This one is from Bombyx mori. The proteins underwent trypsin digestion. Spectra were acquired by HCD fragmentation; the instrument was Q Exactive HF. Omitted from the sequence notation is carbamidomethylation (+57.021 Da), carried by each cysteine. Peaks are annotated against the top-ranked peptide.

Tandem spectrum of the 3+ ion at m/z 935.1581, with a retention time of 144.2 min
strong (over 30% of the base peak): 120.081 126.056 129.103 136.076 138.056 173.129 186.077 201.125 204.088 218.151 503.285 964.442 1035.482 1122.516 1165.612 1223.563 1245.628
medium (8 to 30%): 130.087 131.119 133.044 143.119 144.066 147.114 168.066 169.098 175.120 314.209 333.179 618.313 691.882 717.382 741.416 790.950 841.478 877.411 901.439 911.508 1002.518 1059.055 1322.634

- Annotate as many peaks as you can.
  y1 +K at 147.114, y2 +A at 218.151, y3 +D at 333.179, y5 +GL at 503.285, y6 +D at 618.313, y7 +V at 717.382, y8 +C at 877.411, y9 +S at 964.442, y10 +A at 1035.482, y11 +S at 1122.516, y12 +T at 1223.563, y13 +V at 1322.634, y19^2+ at 1002.518, y20^2+ +I at 1059.055, y23^2+ +GGV at 1165.612, y24^2+ +C at 1245.628, b2 +SL at 201.125, b3 +L at 314.209, b13^2+ at 691.882, b14^2+ +V at 741.416, b15^2+ +V at 790.950, b16^2+ +T at 841.478, y1-H2O at 129.103, y1-NH3 at 130.087, b18-H2O^2+ at 911.508, a2 at 173.129, imm C(cam) at 133.044

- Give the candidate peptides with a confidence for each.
  SLLCGGVITRPEVVVTSASCVDGLDAK
Match confidence: 0.99

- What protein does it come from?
  Peptidase S1 domain-containing protein (A0A8R2AL68), residues 1325 to 1351; it is shared, with other genes numbering 1.

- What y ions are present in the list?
  y1, y2, y3, y5, y6, y7, y8, y9, y10, y11, y12, y13, y19, y20, y23 and y24.